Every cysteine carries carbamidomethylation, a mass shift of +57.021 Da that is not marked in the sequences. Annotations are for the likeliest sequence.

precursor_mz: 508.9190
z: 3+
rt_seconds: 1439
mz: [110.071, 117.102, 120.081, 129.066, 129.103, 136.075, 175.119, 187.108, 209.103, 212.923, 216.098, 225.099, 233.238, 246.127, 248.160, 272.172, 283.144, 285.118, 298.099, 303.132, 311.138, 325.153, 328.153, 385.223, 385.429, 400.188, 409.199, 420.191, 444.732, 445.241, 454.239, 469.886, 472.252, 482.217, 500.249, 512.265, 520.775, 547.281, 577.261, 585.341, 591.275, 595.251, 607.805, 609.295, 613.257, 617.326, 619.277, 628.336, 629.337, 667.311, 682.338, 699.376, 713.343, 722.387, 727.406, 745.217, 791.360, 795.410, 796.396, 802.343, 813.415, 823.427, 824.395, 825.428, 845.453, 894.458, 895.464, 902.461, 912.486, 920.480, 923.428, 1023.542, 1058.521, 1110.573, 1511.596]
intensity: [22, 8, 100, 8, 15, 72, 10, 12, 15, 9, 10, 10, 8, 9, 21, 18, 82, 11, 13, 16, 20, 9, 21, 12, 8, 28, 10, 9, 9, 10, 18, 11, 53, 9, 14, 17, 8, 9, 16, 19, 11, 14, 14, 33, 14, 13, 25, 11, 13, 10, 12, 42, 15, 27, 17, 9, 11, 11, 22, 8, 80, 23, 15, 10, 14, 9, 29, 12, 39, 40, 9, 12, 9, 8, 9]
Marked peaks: 248.160 is y2, 385.223 is y3, 472.252 is y4, 585.341 is y5, 699.376 is y6, 813.415 is y7, 912.486 is y8, 520.775 is y9(2+), 607.805 is y11(2+), 311.138 is b2, 613.257 is b5, 129.103 is y1-H2O, 454.239 is y4-H2O, 682.338 is y6-NH3, 795.410 is y7-H2O, 796.396 is y7-NH3, 895.464 is y8-NH3, 1023.542 is y9-NH3, 512.265 is y9-NH3(2+), 1110.573 is y10-NH3, 595.251 is b5-H2O, 283.144 is a2, 216.098 is internal-SQ, 225.099 is internal-SH, 110.071 is immonium H, 120.081 is immonium F, 136.075 is immonium Y
Likeliest peptide: FYSSQVNNISHTK
Confidence: 99%
Other possibilities: none
Chemical formula: C67H101N19O22
Share of listed intensity explained: 54%
Cleavages seen: 9 of 12
Protein's organism: Rattus norvegicus
Residues whose order the peaks leave open: F1-Y2, T12-K13

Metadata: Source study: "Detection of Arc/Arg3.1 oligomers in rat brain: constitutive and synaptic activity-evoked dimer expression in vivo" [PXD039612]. The sample originates from Rattus norvegicus. Protease used: trypsin. Mass spectrometer Orbitrap Exploris 480, fragmentation HCD.